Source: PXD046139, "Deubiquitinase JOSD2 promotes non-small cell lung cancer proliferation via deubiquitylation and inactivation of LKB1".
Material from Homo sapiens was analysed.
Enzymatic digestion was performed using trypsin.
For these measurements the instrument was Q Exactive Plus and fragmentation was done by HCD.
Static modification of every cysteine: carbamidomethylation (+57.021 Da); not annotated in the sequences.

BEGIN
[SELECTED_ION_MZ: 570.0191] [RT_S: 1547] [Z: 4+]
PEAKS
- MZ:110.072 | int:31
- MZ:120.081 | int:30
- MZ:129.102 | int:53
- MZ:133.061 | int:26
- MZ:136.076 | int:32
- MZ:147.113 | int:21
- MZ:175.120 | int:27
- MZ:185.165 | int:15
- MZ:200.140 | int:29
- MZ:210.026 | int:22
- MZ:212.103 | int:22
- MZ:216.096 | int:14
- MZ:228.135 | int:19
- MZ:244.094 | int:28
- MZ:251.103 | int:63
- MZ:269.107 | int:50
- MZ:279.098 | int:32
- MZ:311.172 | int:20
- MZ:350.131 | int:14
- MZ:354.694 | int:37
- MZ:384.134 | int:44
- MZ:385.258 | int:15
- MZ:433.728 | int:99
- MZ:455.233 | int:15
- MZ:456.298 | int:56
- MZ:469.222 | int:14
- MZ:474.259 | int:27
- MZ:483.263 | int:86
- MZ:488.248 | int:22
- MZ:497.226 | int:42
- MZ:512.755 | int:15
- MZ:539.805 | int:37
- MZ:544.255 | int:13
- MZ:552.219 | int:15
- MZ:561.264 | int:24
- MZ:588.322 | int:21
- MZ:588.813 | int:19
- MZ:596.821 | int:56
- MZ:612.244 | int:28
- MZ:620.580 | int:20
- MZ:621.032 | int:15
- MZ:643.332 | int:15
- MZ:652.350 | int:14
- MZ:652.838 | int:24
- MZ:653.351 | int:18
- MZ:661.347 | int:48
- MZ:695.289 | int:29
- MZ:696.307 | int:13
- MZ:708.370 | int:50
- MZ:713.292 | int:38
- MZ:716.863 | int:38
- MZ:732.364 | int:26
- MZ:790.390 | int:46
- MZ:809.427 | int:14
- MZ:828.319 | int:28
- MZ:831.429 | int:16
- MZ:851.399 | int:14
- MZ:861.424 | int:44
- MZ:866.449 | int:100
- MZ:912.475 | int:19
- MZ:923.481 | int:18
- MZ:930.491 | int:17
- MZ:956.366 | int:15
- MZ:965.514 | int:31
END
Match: MHDLN[Deamidated]TDQENLVGTHDAPIR, probability 0.98
Modifications: deamidation on N5; Calculated monoisotopic mass: 2276.0492 Da; Mass error: -0.8 ppm; Bonds covered: 15 of 19; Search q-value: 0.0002; Observed mass: 2276.047 Da
Fragment assignments: 110.07 [immonium H], 175.12 [y1+], 200.14 [NL-CO internal], 216.10 [DQ-CO internal], 228.14 [NL internal], 244.09 [DQ internal], 269.11 [b2+], 354.69 [y6++], 384.13 [b3+], 385.26 [y3+], 433.73 [y8++], 456.30 [y4+], 474.26 [y9-H2O++], 483.26 [y9++], 539.81 [y10++], 596.82 [y11++], 612.24 [b5+], 652.84 [y12-NH3++], 661.35 [y12++], 695.29 [b6-H2O+], 713.29 [b6+], 716.86 [y13-NH3++], 809.43 [y7+], 828.32 [b7+], 866.45 [y8+], 965.51 [y9+]